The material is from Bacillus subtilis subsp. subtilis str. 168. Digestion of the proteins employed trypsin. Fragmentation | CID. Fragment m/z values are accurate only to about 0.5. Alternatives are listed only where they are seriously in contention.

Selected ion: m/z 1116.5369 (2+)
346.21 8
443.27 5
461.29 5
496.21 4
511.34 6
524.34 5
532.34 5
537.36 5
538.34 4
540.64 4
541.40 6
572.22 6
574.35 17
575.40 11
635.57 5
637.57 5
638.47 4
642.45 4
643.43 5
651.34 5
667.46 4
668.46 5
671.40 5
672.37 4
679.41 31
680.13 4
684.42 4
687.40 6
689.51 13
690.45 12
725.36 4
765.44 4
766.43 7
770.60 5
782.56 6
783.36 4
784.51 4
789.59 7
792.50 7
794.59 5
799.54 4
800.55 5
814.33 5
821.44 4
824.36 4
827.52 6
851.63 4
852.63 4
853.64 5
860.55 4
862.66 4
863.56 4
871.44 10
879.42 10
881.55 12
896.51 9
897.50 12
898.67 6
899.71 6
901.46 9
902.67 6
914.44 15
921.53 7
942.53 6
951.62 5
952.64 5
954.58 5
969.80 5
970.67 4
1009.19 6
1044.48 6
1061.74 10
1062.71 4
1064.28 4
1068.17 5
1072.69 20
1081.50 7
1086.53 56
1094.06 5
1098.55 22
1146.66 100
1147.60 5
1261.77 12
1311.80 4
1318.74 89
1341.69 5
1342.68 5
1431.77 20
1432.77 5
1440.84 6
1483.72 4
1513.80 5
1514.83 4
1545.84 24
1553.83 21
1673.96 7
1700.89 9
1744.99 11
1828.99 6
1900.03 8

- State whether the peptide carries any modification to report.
  Modifications to report: none.

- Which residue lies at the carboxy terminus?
  R (arginine).

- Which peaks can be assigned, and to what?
  * 532.34 = y5
* 679.41 = y6 +F
* 792.50 = y7 +I
* 921.53 = y8 +E
* 1146.66 = y10 +PQ
* 1261.77 = y11 +D
* 1318.74 = y12 +G
* 1431.77 = y13 +I
* 1545.84 = y14 +N
* 1673.96 = y15 +Q
* 1744.99 = y16 +A
* 1009.19 = y20^2
* 687.40 = b9
* 914.44 = b11 +NI
* 1086.53 = b13 +GD
* 1311.80 = b15 +PQ
* 1440.84 = b16 +E
* 1553.83 = b17 +I
* 1700.89 = b18 +F
* 1828.99 = b19 +Q
* 1900.03 = b20 +A
* 541.40 = b8-H2O
* 784.51 = b10-NH3
* 896.51 = b11-H2O
* 897.50 = b11-NH3
* 954.58 = b12-NH3
* 898.67 = b11-NH3 M+1
* 1147.60 = y10 M+1
* 1432.77 = y13 M+1

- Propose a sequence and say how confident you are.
  1) GSAGSGAAQNIGDPQEIFQAGTR - secure, 99%

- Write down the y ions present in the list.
  y5, y6, y7, y8, y10, y11, y12, y13, y14, y15, y16 and y20.

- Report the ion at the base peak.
  The ion at m/z 1146.66 is y10, corresponding to the last 10 residues (PQEIFQAGTR), charge 1+.